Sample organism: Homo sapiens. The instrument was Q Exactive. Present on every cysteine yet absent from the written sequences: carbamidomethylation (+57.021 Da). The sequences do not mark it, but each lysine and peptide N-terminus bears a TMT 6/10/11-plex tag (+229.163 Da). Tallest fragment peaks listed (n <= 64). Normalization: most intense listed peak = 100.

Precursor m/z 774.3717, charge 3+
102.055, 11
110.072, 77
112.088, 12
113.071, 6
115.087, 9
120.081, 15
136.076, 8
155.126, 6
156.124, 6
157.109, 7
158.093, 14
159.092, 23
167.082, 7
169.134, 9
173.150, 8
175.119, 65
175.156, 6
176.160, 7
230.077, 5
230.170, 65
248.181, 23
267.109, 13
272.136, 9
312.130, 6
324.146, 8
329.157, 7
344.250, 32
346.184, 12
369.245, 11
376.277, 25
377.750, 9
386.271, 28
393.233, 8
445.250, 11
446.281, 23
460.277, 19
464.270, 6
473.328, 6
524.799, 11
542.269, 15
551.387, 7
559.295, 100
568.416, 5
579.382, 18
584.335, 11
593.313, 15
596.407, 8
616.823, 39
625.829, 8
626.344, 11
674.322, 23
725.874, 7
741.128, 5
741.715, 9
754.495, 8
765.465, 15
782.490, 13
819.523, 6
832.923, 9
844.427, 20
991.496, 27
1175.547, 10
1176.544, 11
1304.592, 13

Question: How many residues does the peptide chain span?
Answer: It has 17 residues.

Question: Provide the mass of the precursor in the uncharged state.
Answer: The neutral mass is 2320.093 Da, from (m/z − 1.00728) × 3.

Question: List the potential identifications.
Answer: RPLWHES[Phospho]DFAVDNVGNR, very strong

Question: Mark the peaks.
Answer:
imm(E): 102.055
imm(H): 110.072
imm(R-NH3): 112.088
imm(F): 120.081
y1-H2O+: 157.109
y1-NH3+: 158.093
imm(W): 159.092
y1+: 175.119
int(DN): 230.077
cleaved tag: 230.170
int(HE): 267.109
y2-NH3+: 272.136
int(WH): 324.146
y3-NH3+: 329.157
y3+: 346.184
b1+: 386.271
y4+: 445.250
b5++: 460.277
b6++: 524.799
y5-NH3+: 542.269
y5+: 559.295
a3+: 568.416
b3-NH3+: 579.382
b3+: 596.407
b8-H3PO4++: 616.823
y6+: 674.322
b10-H3PO4++: 725.874
precursor-H3PO4+++: 741.715
a4+: 754.495
b4-NH3+: 765.465
b4+: 782.490
b12-H3PO4++: 832.923
y8+: 844.427
y9+: 991.496
y11-H3PO4+: 1175.547
y11-H3PO4+ iso1: 1176.544
y12-H3PO4+: 1304.592

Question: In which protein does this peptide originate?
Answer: G patch domain-containing protein 2 (GPATCH2, Q9NW75), residues 140 to 156.

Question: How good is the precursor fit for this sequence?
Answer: The calculated m/z equals 774.3724; accordingly, the error equals -0.9 ppm.

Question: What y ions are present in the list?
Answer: y1, y3, y4, y5, y6, y8 and y9.